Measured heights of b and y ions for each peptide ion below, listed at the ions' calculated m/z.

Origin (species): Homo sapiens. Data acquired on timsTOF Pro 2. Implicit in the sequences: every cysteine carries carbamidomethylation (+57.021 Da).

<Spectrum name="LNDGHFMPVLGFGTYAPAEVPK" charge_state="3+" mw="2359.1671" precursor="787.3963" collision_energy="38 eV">
<x>244.166 320.687 343.234 437.737 456.705 472.277 488.261 506.239 516.772 537.242 543.314 562.781 591.292 618.817 640.366 664.826 675.359 684.310 693.337 711.404 743.861 815.350 825.393 860.911 874.467 912.403 912.474 975.515 1009.477 1011.472 1032.536 1059.012 1107.538 1124.556 1179.604 1181.577 1236.626 1328.646 1385.667 1486.715</x>
<RelativeIntensity>27 36 25 27 39 23 33 40 24 17 13 20 40 22 32 28 29 29 66 100 26 24 33 9 94 19 12 20 29 56 31 26 20 15 6 27 13 17 6 17</RelativeIntensity>
<ann>"y2" "y6(2+)" "y3" "y8(2+)" "b8(2+)" "y4" "y9(2+)" "b9(2+)" "y10(2+)" "b5" "y5" "b10(2+)" "b11(2+)" "y12(2+)" "y6" "b12(2+)" "y13(2+)" "b6" "b13(2+)" "y7" "b14(2+)" "b7" "b15(2+)" "b16(2+)" "y8" "b8" "y17(2+)" "y9" "b19(2+)" "b9" "y10" "b20(2+)" "b21(2+)" "b10" "y11" "b11" "y12" "b12" "b13" "b14"</ann>
</Spectrum>

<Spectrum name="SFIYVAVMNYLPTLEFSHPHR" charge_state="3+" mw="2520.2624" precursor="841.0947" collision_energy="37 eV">
<x>348.192 409.231 455.220 511.255 546.290 610.324 610.812 633.322 667.354 681.361 748.886 780.390 780.429 805.907 871.428 909.433 911.470 920.962 956.480 1006.015 1025.512 1087.546 1144.088 1220.617 1496.765 1610.807</x>
<RelativeIntensity>72 51 5 65 26 39 56 28 73 38 29 38 32 52 48 39 44 41 74 38 6 100 55 38 33 27</RelativeIntensity>
<ann>"b3" "y3" "y7(2+)" "b4" "y4" "b5" "y10(2+)" "y5" "y11(2+)" "b6" "y12(2+)" "y6" "b7" "y13(2+)" "y14(2+)" "y7" "b8" "y15(2+)" "y16(2+)" "y17(2+)" "b9" "y18(2+)" "y19(2+)" "y10" "y12" "y13"</ann>
</Spectrum>

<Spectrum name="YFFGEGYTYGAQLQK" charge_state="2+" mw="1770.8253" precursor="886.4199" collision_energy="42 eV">
<x>388.255 458.207 515.229 587.351 644.271 644.373 701.293 807.436 864.356 908.484 965.404 1071.547 1128.568 1314.632</x>
<RelativeIntensity>88 39 85 72 55 26 50 100 47 37 75 42 51 40</RelativeIntensity>
<ann>"y3" "b3" "b4" "y5" "b5" "y6" "b6" "y7" "b7" "y8" "b8" "y9" "y10" "y12"</ann>
</Spectrum>